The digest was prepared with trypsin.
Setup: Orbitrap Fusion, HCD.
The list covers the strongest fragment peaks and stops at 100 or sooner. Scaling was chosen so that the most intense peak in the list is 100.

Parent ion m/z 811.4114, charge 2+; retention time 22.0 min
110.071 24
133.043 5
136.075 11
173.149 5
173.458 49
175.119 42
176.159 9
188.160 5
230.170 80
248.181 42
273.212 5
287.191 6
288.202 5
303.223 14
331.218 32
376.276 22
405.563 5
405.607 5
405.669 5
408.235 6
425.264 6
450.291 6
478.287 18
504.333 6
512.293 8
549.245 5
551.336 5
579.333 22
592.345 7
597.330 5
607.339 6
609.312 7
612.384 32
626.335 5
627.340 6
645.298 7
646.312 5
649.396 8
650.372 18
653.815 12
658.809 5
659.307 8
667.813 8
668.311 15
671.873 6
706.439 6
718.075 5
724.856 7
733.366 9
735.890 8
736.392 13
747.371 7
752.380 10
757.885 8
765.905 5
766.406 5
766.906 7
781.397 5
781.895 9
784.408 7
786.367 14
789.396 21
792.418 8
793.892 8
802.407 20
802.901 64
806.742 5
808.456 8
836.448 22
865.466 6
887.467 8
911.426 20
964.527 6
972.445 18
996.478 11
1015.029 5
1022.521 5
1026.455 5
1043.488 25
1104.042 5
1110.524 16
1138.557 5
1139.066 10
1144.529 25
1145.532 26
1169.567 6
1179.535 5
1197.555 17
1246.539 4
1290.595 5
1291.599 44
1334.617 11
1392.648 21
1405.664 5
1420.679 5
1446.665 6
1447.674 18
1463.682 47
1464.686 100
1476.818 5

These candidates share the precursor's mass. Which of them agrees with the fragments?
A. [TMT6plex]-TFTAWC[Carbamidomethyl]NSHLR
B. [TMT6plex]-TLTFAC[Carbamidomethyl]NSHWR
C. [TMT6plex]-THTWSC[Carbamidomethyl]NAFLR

Answer A: [TMT6plex]-TFTAWC[Carbamidomethyl]NSHLR.

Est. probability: 99%
Marked peaks: immonium H 110.071, immonium C(cam) 133.043, y1 175.119, intact tag 230.170, y2 288.202, a1 303.223, b1 331.218, y3-NH3 408.235, y3 425.264, a2 450.291, b2 478.287, y4 512.293, a3 551.336, b3 579.333, y5-NH3 609.312, y5 626.335, y10²⁺ 646.312, b4 650.372, b9-H2O²⁺ 658.809, b9²⁺ 667.813, y6 786.367, prec-H2O²⁺ 802.407, prec-NH3²⁺ 802.901, a5 808.456, b5 836.448, y7 972.445, b6 996.478, y8-NH3 1026.455, y8 1043.488, b7 1110.524, y9 1144.529, y9 iso1 1145.532, a8 1169.567, b8-H2O 1179.535, b8 1197.555, y10 1291.599, b9 1334.617